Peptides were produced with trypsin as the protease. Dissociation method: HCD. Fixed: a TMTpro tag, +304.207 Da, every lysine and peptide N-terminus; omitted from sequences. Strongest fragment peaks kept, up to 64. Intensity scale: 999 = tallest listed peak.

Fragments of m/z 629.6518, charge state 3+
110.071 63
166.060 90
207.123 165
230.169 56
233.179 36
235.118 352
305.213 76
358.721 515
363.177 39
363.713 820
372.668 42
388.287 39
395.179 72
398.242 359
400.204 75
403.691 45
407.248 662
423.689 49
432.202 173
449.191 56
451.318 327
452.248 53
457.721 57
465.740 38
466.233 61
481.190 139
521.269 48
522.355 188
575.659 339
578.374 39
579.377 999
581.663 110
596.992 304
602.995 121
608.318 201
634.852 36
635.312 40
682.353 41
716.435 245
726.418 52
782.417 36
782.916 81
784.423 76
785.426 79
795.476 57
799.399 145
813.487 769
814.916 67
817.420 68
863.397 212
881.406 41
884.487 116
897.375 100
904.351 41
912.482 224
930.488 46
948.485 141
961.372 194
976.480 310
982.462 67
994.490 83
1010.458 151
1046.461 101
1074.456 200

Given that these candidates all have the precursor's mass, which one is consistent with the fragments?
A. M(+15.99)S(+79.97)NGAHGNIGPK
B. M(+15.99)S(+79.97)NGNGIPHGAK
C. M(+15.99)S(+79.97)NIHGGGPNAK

Option B.

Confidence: 0.99
Interpreted peaks: Imm-H (110.071), internal PH-CO (207.123), internal PH (235.118), intact tag (305.213), y_4++ (358.721), internal PHGA (363.177), y_5++ (407.248), y_1+ (451.318), b_1+ (452.248), b_2-H3PO4+ (521.269), y_2+ (522.355), y_3+ (579.377), precursor-H3PO4+++ (596.992), precursor-CH4SO+++ (608.318), y_10++ (634.852), b_3-H3PO4+ (635.312), y_4+ (716.435), y_5+ (813.487), b_6-H3PO4+ (863.397), b_6-CH4SO+ (897.375), b_5+ (904.351), b_6+ (961.372), b_7-H3PO4+ (976.480), b_7-CH4SO+ (1010.458), a_7+ (1046.461), b_7+ (1074.456)